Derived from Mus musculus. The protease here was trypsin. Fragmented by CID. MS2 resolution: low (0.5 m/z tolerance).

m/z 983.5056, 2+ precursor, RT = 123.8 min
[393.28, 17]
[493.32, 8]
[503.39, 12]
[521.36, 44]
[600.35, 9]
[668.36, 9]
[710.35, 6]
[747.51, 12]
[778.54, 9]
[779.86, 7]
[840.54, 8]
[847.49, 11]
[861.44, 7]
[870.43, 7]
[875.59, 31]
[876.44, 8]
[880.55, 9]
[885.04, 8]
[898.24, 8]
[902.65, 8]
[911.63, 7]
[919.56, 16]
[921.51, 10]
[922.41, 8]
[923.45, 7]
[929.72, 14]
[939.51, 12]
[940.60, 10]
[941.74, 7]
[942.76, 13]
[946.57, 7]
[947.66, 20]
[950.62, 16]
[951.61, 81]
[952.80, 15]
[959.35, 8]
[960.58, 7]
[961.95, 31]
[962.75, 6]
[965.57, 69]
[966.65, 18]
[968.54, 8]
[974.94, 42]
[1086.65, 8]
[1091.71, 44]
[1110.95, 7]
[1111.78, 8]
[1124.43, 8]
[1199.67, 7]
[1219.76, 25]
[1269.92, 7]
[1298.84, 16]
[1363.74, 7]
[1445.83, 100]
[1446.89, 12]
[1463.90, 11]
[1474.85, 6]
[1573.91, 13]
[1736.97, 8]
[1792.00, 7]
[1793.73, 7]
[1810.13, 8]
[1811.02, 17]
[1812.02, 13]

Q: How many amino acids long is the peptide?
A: A total of 14 residues.

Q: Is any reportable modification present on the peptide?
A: Yes, this peptide has a TMT 6/10/11-plex tag on the N-terminus.

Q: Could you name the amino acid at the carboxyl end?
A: Arginine, symbol R.

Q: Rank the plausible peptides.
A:
  (+229.16)-YQPEQPNLVYQMAR [confident, 99%]

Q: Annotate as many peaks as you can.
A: 393.28 [b1]; 493.32 [a2]; 503.39 [b2-H2O]; 521.36 [b2]; 600.35 [b3-H2O]; 668.36 [y5]; 747.51 [b4]; 778.54 [y13-H2O++]; 847.49 [a5]; 875.59 [b5]; 876.44 [b5 iso1]; 880.55 [y7]; 974.94 [prec-H2O++]; 1086.65 [b7]; 1091.71 [y9]; 1199.67 [b8]; 1219.76 [y10]; 1298.84 [b9]; 1445.83 [y12]; 1446.89 [y12 iso1]; 1573.91 [y13]; 1792.00 [b13]

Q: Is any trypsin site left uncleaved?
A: None.

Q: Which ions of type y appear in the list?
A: y5, y7, y9, y10, y12 and y13.